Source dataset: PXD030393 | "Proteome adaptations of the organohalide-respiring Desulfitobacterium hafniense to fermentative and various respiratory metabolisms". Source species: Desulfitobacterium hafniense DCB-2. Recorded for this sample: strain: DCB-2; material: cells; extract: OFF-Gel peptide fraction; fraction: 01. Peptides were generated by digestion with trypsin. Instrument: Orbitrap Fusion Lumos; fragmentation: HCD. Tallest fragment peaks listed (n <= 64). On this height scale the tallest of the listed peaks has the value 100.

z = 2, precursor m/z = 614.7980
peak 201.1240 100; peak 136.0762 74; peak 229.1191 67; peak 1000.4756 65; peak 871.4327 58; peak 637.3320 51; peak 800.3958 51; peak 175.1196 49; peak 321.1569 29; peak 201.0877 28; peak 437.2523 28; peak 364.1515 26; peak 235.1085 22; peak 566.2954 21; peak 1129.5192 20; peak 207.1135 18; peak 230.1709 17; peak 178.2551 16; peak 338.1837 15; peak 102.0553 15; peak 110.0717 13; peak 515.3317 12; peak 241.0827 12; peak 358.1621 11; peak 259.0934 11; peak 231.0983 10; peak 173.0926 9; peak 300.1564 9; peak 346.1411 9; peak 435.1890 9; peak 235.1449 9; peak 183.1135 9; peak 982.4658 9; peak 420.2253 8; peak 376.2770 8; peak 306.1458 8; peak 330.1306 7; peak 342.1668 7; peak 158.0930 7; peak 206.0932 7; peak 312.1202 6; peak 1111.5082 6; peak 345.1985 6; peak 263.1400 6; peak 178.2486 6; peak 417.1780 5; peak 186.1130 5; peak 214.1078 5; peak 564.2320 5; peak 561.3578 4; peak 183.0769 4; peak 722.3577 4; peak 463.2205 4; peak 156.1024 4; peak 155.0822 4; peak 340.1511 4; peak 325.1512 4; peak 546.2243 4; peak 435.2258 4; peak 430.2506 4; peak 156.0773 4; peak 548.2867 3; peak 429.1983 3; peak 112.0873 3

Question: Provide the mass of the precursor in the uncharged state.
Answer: With 1.00728 as the proton mass, (m/z − 1.00728) × 2 = 1227.581 Da.

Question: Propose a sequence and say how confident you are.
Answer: VEEAYAEVYR
Match confidence: 0.99

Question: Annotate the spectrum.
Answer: E immonium 102.06, R-NH3 immonium 112.09, Y immonium 136.08, y1-NH3 158.09, EA-CO internal 173.09, y1 175.12, EA-H2O internal 183.08, EA internal 201.09, a2 201.12, AY-CO internal 207.11, b2 229.12, EE-CO internal 231.10, AY internal 235.11, VY-CO internal 235.14, EE-H2O internal 241.08, EE internal 259.09, VY internal 263.14, AEV internal 300.16, AYA internal 306.15, EEA-H2O internal 312.12, y2-NH3 321.16, EEA internal 330.13, y2 338.18, b3-H2O 340.15, EAY-H2O internal 346.14, b3 358.16, EAY internal 364.15, y3-NH3 420.23, b4 429.20, EAYA internal 435.19, y3 437.25, YAEV internal 463.22, y4-H2O 548.29, y4 566.30, y5 637.33, y6 800.40, y7 871.43, y8-H2O 982.47, y8 1000.48, y9-H2O 1111.51, y9 1129.52

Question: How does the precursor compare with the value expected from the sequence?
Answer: The theoretical m/z is 614.7959, which gives an error of +3.5 ppm.

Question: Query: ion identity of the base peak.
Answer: The peak at m/z 201.1240 is assigned to a2, which represents the first 2 residues (VE), charge 1+, minus CO.

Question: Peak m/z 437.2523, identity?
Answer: The ion y3 gives the peak at m/z 437.2523; it corresponds to the last 3 residues (VYR), charge 1+.

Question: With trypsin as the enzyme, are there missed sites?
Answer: Zero missed sites.